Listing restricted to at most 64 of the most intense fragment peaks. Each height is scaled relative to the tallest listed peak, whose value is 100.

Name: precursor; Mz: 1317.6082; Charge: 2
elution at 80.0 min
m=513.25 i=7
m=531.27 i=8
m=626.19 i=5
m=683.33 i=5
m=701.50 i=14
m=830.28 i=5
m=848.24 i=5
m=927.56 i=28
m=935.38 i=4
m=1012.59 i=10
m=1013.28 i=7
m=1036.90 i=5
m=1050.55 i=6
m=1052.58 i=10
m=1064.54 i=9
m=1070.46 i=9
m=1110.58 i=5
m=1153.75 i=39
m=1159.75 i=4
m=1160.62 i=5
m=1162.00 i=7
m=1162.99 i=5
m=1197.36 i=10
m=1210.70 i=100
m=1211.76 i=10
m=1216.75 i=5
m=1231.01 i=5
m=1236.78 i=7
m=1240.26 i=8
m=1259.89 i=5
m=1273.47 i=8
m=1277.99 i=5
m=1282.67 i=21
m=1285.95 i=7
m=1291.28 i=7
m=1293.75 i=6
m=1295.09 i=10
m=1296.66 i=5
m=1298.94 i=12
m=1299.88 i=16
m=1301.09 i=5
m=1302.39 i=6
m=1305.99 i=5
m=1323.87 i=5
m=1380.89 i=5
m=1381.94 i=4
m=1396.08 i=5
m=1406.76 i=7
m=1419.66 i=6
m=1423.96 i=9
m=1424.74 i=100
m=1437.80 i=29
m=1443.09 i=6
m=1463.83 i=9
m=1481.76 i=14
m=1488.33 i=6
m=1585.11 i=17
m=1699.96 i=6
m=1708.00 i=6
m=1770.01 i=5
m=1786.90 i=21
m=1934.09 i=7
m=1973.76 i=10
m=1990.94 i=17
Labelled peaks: 927.56 = y(7)+ | 1153.75 = y(9)+ | 1210.70 = y(10)+ | 1323.87 = y(11)+ | 1437.80 = y(12)+ | 1585.11 = y(13)+ | 1699.96 = y(14)+ | 1990.94 = y(17)+ | 1052.58 = y(18)++ | 1240.26 = y(21)++ | 531.27 = b(4)+ | 848.24 = b(7)+ | 935.38 = b(8)+ | 1050.55 = b(9)+ | 1197.36 = b(10)+ | 1424.74 = b(12)+ | 1481.76 = b(13)+ | 1708.00 = b(15)+ | 1770.01 = y(15)-NH3+ | 513.25 = b(4)-H2O+ | 626.19 = b(5)-H2O+ | 683.33 = b(6)-H2O+ | 830.28 = b(7)-H2O+ | 1293.75 = b(11)-H2O+ | 1406.76 = b(12)-H2O+ | 1463.83 = b(13)-H2O+ | 701.50 = y(5)+ or b(6)+ | 1786.90 = y(15)+ or b(16)-H2O+ | 1211.76 = y(10)+ 13C
Leading candidate: (+26.02)-EMEDLGFSDFNLGPEPEFFLFK
Confidence: 85%
Not ruled out: other - 15%
Mods: an acetaldehyde adduct on the N-terminus; Mass error: -0.7 ppm; Matched intensity: 67%; Bond coverage: 11 of 21; Protein match: Glutamine synthetase (glnA, P12425); Organism: Bacillus subtilis; Precursor neutral mass: 2633.202 Da; Order not shown by the fragments: M2-D4, G6-F7, P14-E15, P16-K22

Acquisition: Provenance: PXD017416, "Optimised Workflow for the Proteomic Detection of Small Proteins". Organism: Bacillus subtilis subsp. subtilis str. 168. Experimental condition: strain: 168 trp+; material: cells (intracellular proteins); extract: Lys-C digest; method: LTQ Orbitrap Elite, CID. Ions fragmented via CID. Low-resolution MS/MS; allow 0.5 m/z on fragment masses.